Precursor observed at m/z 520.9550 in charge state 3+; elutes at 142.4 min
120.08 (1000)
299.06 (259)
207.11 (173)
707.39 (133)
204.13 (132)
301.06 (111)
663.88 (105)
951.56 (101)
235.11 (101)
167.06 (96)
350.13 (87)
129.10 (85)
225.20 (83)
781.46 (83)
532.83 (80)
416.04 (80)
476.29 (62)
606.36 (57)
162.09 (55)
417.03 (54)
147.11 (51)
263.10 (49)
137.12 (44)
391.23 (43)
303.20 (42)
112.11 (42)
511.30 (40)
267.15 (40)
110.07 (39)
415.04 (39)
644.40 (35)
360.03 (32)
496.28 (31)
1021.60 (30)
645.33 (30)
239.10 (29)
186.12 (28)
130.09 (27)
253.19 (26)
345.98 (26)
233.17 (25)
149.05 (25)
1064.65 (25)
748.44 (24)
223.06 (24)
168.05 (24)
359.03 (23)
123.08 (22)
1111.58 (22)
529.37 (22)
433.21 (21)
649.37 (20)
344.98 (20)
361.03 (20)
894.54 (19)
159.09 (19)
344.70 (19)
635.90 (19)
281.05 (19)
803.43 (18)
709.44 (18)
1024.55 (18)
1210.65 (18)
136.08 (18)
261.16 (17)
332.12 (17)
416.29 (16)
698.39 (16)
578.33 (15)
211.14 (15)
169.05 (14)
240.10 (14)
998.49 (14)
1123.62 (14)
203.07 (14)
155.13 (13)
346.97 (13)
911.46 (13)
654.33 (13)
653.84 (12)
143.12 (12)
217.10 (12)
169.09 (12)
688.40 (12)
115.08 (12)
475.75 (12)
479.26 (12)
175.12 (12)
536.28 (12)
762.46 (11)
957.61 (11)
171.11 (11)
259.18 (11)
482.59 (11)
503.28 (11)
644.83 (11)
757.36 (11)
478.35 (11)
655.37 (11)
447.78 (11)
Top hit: FSDFLGIHDLLVGK
ID confidence: 0.99
Alternative assignments: none
Chemical formula: C74H113N17O20
Calculated monoisotopic mass: 1559.8348 Da
Share of listed intensity explained: 60%
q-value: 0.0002
Measured neutral mass: 1559.843 Da
Peaks accounted for: {"110.07": "H immonium", "120.08": "F immonium", "129.10": "y1-H2O+", "130.09": "y1-NH3+", "143.12": "int(LG-CO)", "147.11": "y1+", "171.11": "int(LG)", "186.12": "y2-H2O+", "203.07": "int(SD)", "204.13": "y2+", "207.11": "a2+", "217.10": "b2-H2O+", "233.17": "int(FL-CO)", "235.11": "b2+", "261.16": "int(FL)", "263.10": "int(DF)", "303.20": "y3+", "332.12": "b3-H2O+", "350.13": "b3+", "391.23": "y7++", "416.29": "y4+", "433.21": "int(DFLG)", "447.78": "y8++", "476.29": "y9++", "479.26": "int(IHDL)", "529.37": "y5+", "532.83": "y10++", "606.36": "y11++", "644.40": "y6+", "655.37": "y12-NH3++", "663.88": "y12++", "698.39": "y13-H2O++", "707.39": "y13++", "781.46": "y7+", "894.54": "y8+", "951.56": "y9+", "1064.65": "y10+"}

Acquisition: Sample organism: Drosophila melanogaster. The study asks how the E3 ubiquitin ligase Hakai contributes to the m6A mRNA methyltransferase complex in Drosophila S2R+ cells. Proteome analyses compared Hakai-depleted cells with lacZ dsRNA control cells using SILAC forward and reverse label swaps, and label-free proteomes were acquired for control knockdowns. The sample: strain: S2R+; material: cells; silac mix: Hakai knockdown (heavy) vs lacZ control knockdown (light), forward. Peptides were generated by digestion with trypsin. Instrument: Q Exactive Plus, HCD.